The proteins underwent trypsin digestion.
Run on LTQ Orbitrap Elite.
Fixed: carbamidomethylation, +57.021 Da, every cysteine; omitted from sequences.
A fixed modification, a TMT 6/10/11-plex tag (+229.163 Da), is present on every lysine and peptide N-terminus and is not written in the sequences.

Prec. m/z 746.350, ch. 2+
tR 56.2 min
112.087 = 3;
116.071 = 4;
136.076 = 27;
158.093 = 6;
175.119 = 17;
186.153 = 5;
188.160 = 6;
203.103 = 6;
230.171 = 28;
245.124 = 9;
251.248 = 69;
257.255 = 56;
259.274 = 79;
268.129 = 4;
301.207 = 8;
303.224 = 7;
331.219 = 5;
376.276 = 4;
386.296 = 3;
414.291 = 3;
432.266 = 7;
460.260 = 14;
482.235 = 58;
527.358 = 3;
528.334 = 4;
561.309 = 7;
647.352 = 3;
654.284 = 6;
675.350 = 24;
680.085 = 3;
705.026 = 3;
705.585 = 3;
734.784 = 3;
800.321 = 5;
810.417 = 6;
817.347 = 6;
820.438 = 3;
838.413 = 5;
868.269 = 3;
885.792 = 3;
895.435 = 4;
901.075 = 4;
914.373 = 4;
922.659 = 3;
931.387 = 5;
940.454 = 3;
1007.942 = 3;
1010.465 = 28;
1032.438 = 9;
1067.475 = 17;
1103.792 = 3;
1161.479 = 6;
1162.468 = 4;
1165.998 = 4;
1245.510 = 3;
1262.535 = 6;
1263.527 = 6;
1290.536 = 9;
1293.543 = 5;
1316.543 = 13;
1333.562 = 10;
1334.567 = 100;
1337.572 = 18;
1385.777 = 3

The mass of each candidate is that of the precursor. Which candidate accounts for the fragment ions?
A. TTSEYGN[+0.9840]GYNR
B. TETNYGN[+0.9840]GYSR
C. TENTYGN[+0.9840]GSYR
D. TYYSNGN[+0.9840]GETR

B
The b and y ion matches total 4 for A, 15 for B, 13 for C and 3 for D.

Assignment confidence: 99%
Annotated peaks: 175.119 y1 | 482.235 y4 | 654.284 y6 | 817.347 y7 | 931.387 y8 | 1032.438 y9 | 1161.479 y10 | 331.219 b1 | 460.260 b2 | 561.309 b3 | 675.350 b4 | 838.413 b5 | 895.435 b6 | 1010.465 b7 | 1067.475 b8 | 158.093 y1-NH3 | 245.124 y2-NH3 | 800.321 y7-NH3 | 303.224 a1 | 432.266 a2 | 647.352 a4 | 810.417 a5 | 112.087 immonium R-NH3 | 136.076 immonium Y | 230.171 intact tag